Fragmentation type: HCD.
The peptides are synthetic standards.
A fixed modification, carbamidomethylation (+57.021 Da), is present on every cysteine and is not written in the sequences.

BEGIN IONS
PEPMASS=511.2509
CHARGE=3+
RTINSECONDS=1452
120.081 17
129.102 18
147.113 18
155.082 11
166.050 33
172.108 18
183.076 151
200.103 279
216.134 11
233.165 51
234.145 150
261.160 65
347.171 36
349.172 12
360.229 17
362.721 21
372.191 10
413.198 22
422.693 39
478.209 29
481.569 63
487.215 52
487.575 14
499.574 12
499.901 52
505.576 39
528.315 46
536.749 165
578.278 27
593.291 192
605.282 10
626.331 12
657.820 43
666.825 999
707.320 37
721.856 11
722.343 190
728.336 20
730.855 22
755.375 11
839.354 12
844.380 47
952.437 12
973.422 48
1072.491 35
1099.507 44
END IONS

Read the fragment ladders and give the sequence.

Precursor (3+) at m/z 511.2509: neutral mass 1530.731 Da.

y ladder as read from the C-terminus, with water plus a proton (19.018) as the base:
y1 147.113: +128.095 = K
y2 234.145: +87.032 = S
y3 349.172: +115.027 = D
y5 578.278: +229.106 = perhaps Q + T (order unknown)
y6 707.320: +129.042 = E
y7 844.380: +137.060 = H
y8 973.422: +129.042 = E
y9 1072.491: +99.069 = V
MH+ - last y ion: 459.25 = a gap (residues unknown)

Take a proton (1.007) as the start and read the b series from the N-terminus:
b2 200.103: +199.096 = perhaps A + Q (order unknown)
b3 347.171: +147.068 = F

Across the two ladders, b 347.171 to the complement of y 1072.491: 113.08 = L/I

From these steps alone: <199.096>FLVEHE<229.106>DSK. L = Leu or Ile.

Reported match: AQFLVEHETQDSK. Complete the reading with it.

AQ accounts for the 199.096 gap (calc. 199.096).
TQ accounts for the 229.106 gap (calc. 229.106).
Calculated mass 1530.731 Da; observed 1530.731 Da.

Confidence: secure, 99%
Explained peaks:
120.081  imm. F
129.102  y1-H2O
147.113  y1
172.108  a2
183.076  b2-NH3
200.103  b2
216.134  y2-H2O
233.165  int FL-CO
234.145  y2
261.160  int FL
347.171  b3
349.172  y3
360.229  int FLV
422.693  y7(2+)
478.209  y8-H2O(2+)
487.215  y8(2+)
487.575  y12(3+)
505.576  precursor-NH3(3+)
536.749  y9(2+)
578.278  y5
593.291  y10(2+)
657.820  y11-H2O(2+)
666.825  y11(2+)
707.320  y6
721.856  y12-H2O(2+)
722.343  y12-NH3(2+)
730.855  y12(2+)
844.380  y7
973.422  y8
1072.491  y9